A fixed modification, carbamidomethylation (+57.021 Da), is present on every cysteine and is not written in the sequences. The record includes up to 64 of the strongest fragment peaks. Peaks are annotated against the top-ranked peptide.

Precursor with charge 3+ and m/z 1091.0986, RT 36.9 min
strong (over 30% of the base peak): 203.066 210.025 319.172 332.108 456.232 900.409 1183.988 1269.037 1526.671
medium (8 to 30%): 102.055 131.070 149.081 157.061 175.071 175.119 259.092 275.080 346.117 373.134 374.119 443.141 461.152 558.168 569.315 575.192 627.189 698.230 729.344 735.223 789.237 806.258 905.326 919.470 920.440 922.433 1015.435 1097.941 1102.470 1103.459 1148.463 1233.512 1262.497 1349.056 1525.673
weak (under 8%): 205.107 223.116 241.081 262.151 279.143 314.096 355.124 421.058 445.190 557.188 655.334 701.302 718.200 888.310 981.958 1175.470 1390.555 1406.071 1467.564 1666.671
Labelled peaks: 175.119 is y1 +R | 262.151 is y2 +S | 319.172 is y3 +G | 456.232 is y4 +H | 569.315 is y5 +I | 729.344 is y6 +C | 900.409 is y8 +GN | 1015.435 is y9 +D | 1102.470 is y10 +S | 1262.497 is y11 +C | 1390.555 is y12 +Q | 1666.671 is y14 +EF | 1097.941 is y18^2 | 1148.463 is y19^2 +T | 1183.988 is y20^2 +A | 1233.512 is y21^2 +V | 1269.037 is y22^2 +A | 1349.056 is y23^2 +C | 1406.071 is y24^2 +N | 203.066 is b2 +SD | 332.108 is b3 +E | 461.152 is b4 +E | 575.192 is b5 +N | 735.223 is b6 +C | 806.258 is b7 +A | 905.326 is b8 +V | 1175.470 is y20-17^2 | 314.096 is b3-18 | 443.141 is b4-18 | 557.188 is b5-18 | 558.168 is b5-17 | 718.200 is b6-17 | 789.237 is b7-17 | 888.310 is b8-17 | 175.071 is a2 | 241.081 is internal-EE-18 | 259.092 is internal-EE | 275.080 is internal-NC | 346.117 is internal-NCA | 355.124 is internal-EEN-18 | 373.134 is internal-EEN | 374.119 is internal-DEE | 102.055 is E immonium
First choice: SDEENCAVATCRPDEFQCSDGNCIHGSR
Conf.: 99%
Also possible: none
Error: -2.4 ppm | Bond coverage: 21 of 27 | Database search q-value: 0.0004 | Source protein: Low-density lipoprotein receptor (LDLR, P01130) | Location: 226-253 | Protein's organism: Homo sapiens | Measured neutral mass: 3270.274 Da | Order not fixed by the main ion series: S1-D2, C11-D14, E15-F16, G21-N22

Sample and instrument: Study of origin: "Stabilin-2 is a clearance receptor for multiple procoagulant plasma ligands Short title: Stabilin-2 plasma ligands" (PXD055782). Material from Homo sapiens was analysed. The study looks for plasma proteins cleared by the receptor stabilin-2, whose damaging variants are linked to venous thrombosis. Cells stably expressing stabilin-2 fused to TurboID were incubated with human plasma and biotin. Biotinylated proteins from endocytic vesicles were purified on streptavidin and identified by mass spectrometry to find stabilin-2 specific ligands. Streptavidin bead pull-down of biotinylated proteins, on-bead DTT reduction, chloroacetamide alkylation, trypsin digestion, C18 desalting; nano-LC on 50 cm PepMap C18, 180 min gradient, Q Exactive HF data-dependent MS/MS. Conditions of this sample: material: cultured cells incubated with human plasma; treatment: human plasma and biotin (TurboID proximity labeling); extract: streptavidin pull-down of biotinylated proteins. The enzyme used for digestion was trypsin. Fragmentation technique: HCD.